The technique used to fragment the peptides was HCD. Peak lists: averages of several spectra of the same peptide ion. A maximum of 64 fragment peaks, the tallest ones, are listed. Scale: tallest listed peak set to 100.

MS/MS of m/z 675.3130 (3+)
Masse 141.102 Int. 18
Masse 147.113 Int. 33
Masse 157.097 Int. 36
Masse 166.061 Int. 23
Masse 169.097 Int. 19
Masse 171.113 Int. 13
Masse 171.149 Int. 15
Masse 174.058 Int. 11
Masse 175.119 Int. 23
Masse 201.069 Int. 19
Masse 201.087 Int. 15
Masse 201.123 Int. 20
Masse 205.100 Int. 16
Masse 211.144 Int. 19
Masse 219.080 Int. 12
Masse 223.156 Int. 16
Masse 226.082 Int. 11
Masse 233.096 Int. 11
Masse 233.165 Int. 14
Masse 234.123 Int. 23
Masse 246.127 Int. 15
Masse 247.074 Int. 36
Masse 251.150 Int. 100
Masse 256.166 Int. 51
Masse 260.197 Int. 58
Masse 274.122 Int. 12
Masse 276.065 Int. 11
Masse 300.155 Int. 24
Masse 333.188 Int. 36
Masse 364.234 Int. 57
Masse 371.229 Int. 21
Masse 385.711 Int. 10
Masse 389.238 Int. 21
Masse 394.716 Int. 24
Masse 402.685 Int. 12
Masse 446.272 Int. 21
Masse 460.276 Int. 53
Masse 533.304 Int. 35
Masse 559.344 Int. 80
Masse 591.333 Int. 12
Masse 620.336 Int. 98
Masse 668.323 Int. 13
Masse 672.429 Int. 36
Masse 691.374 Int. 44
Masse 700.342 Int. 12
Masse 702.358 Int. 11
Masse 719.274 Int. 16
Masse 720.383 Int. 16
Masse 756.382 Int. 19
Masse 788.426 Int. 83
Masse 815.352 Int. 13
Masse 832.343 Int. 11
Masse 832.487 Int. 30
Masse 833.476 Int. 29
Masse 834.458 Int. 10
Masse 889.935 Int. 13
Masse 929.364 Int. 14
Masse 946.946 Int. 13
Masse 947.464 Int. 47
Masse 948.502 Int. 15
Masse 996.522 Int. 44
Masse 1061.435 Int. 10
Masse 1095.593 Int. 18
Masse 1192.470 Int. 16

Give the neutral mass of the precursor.
2022.917 Da, which is the difference m/z − 1.00728 multiplied by 3.

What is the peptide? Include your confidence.
MDNSRDLNMDC(cam)IVAEIK (confident, 99%)

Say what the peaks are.
147.113 (y1); 260.197 (y2); 389.238 (y3); 460.276 (y4); 559.344 (y5); 672.429 (y6); 946.946 (y16^2); 247.074 (b2); 719.274 (b6); 1192.470 (b10); 371.229 (y3-H2O); 219.080 (a2); 300.155 (int VAE)

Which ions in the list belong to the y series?
y1, y2, y3, y4, y5, y6 and y16.